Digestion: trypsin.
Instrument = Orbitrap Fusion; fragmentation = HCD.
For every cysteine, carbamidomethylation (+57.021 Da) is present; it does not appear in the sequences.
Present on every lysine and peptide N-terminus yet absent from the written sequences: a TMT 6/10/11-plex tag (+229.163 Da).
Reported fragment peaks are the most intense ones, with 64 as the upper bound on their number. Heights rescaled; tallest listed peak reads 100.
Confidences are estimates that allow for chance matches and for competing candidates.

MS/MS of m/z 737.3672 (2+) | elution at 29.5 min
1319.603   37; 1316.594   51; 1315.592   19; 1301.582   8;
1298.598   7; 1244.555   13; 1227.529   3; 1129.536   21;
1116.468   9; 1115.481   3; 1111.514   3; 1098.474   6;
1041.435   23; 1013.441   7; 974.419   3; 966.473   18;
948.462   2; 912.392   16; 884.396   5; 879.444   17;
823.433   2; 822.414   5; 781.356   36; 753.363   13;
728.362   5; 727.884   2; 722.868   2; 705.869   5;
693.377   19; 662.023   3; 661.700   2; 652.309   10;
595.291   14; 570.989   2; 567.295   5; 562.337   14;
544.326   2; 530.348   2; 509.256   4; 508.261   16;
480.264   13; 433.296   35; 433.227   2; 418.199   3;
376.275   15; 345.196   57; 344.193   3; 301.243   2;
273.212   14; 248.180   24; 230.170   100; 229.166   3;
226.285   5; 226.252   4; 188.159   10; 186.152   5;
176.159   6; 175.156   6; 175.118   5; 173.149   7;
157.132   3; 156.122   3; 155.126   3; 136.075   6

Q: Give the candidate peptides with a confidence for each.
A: DYSGEMEGK
Confidence: 0.99
Close rivals: none

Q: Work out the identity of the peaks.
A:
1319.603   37 none; 1316.594   51 none; 1315.592   19 none; 1301.582   8 none;
1298.598   7 none; 1244.555   13 none; 1227.529   3 none; 1129.536   21 y(8);
1116.468   9 none; 1115.481   3 none; 1111.514   3 y(8)-H2O; 1098.474   6 none;
1041.435   23 b(7); 1013.441   7 a(7); 974.419   3 none; 966.473   18 y(7);
948.462   2 y(7)-H2O; 912.392   16 b(6); 884.396   5 a(6); 879.444   17 y(6);
823.433   2 none; 822.414   5 y(5); 781.356   36 b(5); 753.363   13 a(5);
728.362   5 precursor-H2O 2+; 727.884   2 none; 722.868   2 none; 705.869   5 none;
693.377   19 y(4); 662.023   3 none; 661.700   2 none; 652.309   10 b(4);
595.291   14 b(3); 570.989   2 none; 567.295   5 a(3); 562.337   14 y(3);
544.326   2 y(3)-H2O; 530.348   2 none; 509.256   4 none; 508.261   16 b(2);
480.264   13 a(2); 433.296   35 y(2); 433.227   2 none; 418.199   3 none;
376.275   15 y(1); 345.196   57 b(1); 344.193   3 none; 301.243   2 none;
273.212   14 none; 248.180   24 none; 230.170   100 cleaved tag; 229.166   3 none;
226.285   5 none; 226.252   4 none; 188.159   10 none; 186.152   5 none;
176.159   6 none; 175.156   6 none; 175.118   5 none; 173.149   7 none;
157.132   3 none; 156.122   3 none; 155.126   3 none; 136.075   6 immonium Y

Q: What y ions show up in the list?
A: y1, y2, y3, y4, y5, y6, y7 and y8.

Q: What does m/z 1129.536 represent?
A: m/z 1129.536 is y(8): the last 8 residues (YSGEMEGK), charge 1+.